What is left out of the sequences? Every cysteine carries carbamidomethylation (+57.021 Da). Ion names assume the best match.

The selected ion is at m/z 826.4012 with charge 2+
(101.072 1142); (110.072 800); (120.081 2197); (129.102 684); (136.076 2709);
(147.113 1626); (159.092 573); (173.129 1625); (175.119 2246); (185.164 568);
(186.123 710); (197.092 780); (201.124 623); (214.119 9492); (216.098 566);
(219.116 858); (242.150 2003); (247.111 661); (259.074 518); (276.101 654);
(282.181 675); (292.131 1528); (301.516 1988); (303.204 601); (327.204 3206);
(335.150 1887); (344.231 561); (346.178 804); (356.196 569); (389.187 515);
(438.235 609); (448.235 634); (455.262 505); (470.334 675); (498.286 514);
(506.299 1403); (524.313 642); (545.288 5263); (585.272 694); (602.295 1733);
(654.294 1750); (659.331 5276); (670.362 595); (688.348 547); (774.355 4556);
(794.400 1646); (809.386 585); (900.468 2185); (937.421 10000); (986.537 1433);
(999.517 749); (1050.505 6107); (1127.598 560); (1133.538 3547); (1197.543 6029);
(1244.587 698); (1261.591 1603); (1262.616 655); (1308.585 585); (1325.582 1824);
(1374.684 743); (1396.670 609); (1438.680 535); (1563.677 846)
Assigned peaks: 101.072 (Q immonium) | 136.076 (Y immonium) | 175.119 (y1) | 186.123 (a2) | 197.092 (b2-NH3) | 214.119 (b2) | 242.150 (internal-LQ) | 276.101 (internal-QM(+15.99)) | 327.204 (b3) | 335.150 (y2) | 356.196 (internal-NLQ) | 389.187 (internal-LQM(+15.99)) | 438.235 (b4-NH3) | 448.235 (y3) | 455.262 (b4) | 545.288 (y4) | 585.272 (b5-NH3) | 602.295 (b5) | 654.294 (y10-H2O²⁺) | 659.331 (y5) | 774.355 (y6) | 794.400 (p-CH4SO²⁺) | 937.421 (y7) | 1050.505 (y8) | 1133.538 (y9-CH4SO) | 1197.543 (y9) | 1308.585 (y10-NH3) | 1374.684 (y11-CH4SO) | 1438.680 (y11)
Candidate: VNLQM(+15.99)IYDNPLCR [high, 99%]
Modified residues: oxidation on M5
Calculated monoisotopic mass: 1650.7858 Da
Intensity explained: 69%
Bond coverage: 11 of 12
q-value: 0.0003
Precursor neutral mass: 1650.788 Da
Order not shown by the fragments: V1-N2

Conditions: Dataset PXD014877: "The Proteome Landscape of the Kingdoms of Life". Conditions of this sample: organism: Gallus gallus; fraction: high-pH fraction 7. Protease for the digest: trypsin. For these measurements the instrument was Q Exactive and fragmentation was done by HCD.